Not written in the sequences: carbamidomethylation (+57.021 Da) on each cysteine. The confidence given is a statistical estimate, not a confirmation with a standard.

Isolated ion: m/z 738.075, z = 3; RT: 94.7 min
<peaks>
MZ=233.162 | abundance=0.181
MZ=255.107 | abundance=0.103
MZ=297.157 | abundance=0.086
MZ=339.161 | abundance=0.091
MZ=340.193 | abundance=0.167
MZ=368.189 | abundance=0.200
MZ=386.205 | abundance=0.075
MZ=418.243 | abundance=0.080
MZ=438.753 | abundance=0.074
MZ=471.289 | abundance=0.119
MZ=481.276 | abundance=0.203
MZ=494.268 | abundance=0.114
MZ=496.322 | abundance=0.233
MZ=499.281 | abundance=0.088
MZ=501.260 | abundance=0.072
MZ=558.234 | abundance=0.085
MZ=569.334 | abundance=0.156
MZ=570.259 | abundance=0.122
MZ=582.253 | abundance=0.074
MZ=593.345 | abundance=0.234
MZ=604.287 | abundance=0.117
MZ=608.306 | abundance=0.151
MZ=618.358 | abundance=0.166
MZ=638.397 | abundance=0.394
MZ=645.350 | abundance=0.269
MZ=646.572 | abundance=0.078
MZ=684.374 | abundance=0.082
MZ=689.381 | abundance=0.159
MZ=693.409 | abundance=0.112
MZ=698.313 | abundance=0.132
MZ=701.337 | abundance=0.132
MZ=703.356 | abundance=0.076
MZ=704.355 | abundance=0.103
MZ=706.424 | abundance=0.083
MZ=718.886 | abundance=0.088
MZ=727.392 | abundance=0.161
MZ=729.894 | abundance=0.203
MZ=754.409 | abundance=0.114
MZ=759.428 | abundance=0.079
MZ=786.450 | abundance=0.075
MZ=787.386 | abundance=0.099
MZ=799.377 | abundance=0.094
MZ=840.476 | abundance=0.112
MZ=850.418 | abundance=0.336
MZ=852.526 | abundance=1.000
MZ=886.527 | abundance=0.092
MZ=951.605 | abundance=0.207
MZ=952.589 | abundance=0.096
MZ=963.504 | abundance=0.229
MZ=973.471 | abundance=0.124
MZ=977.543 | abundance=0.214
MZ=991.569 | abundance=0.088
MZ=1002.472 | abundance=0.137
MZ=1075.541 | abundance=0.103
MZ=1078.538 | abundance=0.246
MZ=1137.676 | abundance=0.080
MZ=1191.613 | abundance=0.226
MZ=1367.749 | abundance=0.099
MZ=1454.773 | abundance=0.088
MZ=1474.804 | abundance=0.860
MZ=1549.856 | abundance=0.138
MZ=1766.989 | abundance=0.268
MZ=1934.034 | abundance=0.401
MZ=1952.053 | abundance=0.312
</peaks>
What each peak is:
| m/z | ion |
|---|---|
| 233.16 | a2 |
| 496.32 | y4 |
| 638.40 | y6 |
| 718.89 | y13-NH3^2 |
| 727.39 | y13^2 |
| 840.48 | y15^2 |
| 852.53 | y8 |
| 951.61 | y9 |
| 1075.54 | b11 |
| 1137.68 | y10 |
| 1766.99 | y16 |
| 1934.03 | y19-H2O |
| 1952.05 | y19 |
Putative peptide: FIGGASLLSDNWVLTAAHVLK
Posterior probability: 90%
Other contenders: none
Mods: none; Elemental formula: C103H162N26O28; Calculated monoisotopic mass: 2211.2052 Da; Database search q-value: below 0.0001

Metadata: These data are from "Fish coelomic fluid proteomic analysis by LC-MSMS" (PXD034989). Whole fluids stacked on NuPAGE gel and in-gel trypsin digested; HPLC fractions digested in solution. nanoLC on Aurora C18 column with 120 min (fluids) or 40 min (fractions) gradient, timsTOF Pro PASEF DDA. Proteins were cut into peptides with trypsin. Acquisition instrument: timsTOF Pro.